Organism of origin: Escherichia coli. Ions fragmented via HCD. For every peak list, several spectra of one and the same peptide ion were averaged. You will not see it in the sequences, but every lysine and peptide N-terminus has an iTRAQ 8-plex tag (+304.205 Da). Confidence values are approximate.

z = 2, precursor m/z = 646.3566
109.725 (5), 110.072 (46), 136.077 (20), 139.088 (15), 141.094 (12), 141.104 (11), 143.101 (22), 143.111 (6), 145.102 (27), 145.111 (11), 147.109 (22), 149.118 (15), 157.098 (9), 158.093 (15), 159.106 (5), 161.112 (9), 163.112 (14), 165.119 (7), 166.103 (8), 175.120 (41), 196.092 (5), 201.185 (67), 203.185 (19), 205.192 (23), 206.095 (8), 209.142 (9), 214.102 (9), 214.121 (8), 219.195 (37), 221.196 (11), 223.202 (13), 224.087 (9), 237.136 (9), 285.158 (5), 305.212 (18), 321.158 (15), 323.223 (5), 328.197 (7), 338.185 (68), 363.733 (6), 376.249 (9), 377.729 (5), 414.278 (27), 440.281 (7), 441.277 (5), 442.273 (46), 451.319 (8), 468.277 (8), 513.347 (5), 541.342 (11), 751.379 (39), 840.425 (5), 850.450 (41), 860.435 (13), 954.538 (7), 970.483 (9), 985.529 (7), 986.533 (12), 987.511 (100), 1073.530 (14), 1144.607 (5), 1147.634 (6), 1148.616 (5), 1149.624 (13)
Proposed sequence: HVGGVAEYR
Chance of being right: 99%
PTMs: only the fixed ones; Elemental formula: C50[13C]7H90N17[15N]O16; Matched intensity: 39%; Order taken from the database: A6-E7
Interpreted peaks: 175.120 -> y1, 338.185 -> y2, 751.379 -> y7, 850.450 -> y8, 442.273 -> b1, 541.342 -> b2, 328.197 -> b4++, 377.729 -> b5++, 954.538 -> b7, 158.093 -> y1-NH3, 321.158 -> y2-NH3, 414.278 -> a1, 513.347 -> a2, 214.121 -> int. VGG, 285.158 -> int. GGVA, 110.072 -> imm. H, 136.077 -> imm. Y, 305.212 -> intact tag